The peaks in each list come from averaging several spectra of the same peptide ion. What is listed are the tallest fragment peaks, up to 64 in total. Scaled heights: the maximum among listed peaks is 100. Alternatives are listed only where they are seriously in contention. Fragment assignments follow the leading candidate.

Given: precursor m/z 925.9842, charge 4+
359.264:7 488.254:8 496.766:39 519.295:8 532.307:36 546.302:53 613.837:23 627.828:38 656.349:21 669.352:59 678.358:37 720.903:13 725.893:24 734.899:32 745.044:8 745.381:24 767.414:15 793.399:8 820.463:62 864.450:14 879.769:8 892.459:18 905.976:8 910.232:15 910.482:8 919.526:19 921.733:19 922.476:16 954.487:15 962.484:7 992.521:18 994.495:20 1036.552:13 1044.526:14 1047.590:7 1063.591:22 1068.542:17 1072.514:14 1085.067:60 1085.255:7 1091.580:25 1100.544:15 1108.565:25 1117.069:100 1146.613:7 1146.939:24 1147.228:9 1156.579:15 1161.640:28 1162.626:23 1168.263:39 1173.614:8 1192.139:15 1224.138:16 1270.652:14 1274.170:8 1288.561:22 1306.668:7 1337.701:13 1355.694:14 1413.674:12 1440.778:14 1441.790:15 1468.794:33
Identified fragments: y3+ +LVK (359.264) | y4+ +C[+57.0215] (519.295) | y7+ +SLT (820.463) | y8+ +V (919.526) | y9+ +Q (1047.590) | y10+ +N (1161.640) | y18++ (1068.542) | y19++ +P (1117.069) | y19+++ (745.044) | y20++ +L (1173.614) | y21++ +T (1224.138) | b7+ (767.414) | b8+ +P (864.450) | b9+ +Q (992.521) | b9++ (496.766) | b10+ +V (1091.580) | b10++ (546.302) | b11++ +Y (627.828) | b12+ +T (1355.694) | b12++ (678.358) | b13+ +L (1468.794) | b13++ (734.899) | b22++ (1270.652) | y18-CH4SO++ (1036.552) | y19-CH4SO++ (1085.067) | y19-NH3++ (1108.565) | y21-CH4SO++ (1192.139) | b9-NH3++ (488.254) | b12-H2O+ (1337.701) | b12-H2O++ (669.352) | b13-H2O++ (725.893) | a10+ (1063.591) | a13+ (1440.778) | p-NH3++++ (921.733) | y10+ isotope (1162.626) | a13+ isotope (1441.790)
Leading candidate: AKGQPREPQVYTLPPSREEM[+15.9949]TKNQVSLTC[+57.0215]LVK (0.85)
Formula: C159H266N46O51S2
Monoisotopic mass: 3699.9077 Da
Explained intensity: 68%
Bond coverage: 14 of 31
Stretches of unproven order: A1-E7, P15-K22, S26-T28, L30-K32

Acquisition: Fragmentation | HCD.